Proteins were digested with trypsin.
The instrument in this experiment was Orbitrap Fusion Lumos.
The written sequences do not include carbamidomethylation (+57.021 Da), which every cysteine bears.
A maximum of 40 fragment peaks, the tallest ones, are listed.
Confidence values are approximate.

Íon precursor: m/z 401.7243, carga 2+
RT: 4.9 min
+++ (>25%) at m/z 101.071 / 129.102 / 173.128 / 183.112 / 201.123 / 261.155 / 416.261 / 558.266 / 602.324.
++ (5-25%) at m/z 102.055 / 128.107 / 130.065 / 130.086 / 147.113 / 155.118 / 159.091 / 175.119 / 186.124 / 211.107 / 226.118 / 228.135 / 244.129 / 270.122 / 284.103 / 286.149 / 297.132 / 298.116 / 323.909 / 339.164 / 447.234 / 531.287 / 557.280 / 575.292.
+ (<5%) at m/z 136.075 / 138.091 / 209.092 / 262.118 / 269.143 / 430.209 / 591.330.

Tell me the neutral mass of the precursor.
801.434 Da, the result of (m/z minus 1.00728) times 2.

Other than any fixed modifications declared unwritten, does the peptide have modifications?
No, none.

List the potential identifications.
TVADLQR
Match probability: 0.90

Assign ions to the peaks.
a2 173.128, y5 602.324, b2-H2O 183.112, b2 201.123, y3 416.261, immonium Q 101.071, y1 175.119, y4 531.287, y2-NH3 286.149

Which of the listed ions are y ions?
y1, y3, y4 and y5.

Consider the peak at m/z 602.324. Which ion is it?
The peak at m/z 602.324 comes from y5, that is, the last 5 residues (ADLQR), charge 1+.

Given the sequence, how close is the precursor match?
Theoretical m/z 401.7245; mass error -0.5 ppm.

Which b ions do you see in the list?
b2.